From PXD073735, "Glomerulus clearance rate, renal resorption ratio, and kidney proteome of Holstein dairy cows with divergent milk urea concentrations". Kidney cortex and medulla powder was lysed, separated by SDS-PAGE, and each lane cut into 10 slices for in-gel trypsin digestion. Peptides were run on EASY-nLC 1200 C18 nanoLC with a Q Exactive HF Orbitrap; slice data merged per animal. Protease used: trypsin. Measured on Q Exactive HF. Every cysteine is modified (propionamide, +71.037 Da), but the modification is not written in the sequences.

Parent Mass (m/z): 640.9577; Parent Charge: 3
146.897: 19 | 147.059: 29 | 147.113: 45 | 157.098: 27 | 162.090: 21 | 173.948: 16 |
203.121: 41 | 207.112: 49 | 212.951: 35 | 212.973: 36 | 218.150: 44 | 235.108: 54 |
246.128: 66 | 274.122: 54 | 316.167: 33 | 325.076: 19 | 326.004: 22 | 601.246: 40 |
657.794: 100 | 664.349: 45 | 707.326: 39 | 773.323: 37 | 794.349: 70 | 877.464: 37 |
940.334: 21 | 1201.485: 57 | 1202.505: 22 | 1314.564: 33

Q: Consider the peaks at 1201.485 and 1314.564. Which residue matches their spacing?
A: Delta = 113.079; match: leucine or isoleucine (L/I) (residue mass 113.084).

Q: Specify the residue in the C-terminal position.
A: Lysine, symbol K.

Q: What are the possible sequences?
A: FSVCVLGDQQHCDEAK (confident, 99%)

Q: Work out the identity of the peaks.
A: 147.11 -> y1+, 207.11 -> a2+, 218.15 -> y2+, 235.11 -> b2+, 246.13 -> internal VC-CO, 274.12 -> internal VC, 316.17 -> b3-H2O+, 601.25 -> y10++, 657.79 -> y11++, 707.33 -> y12++, 773.32 -> y6+, 794.35 -> y13++, 1201.49 -> y10+, 1314.56 -> y11+

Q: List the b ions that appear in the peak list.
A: b2.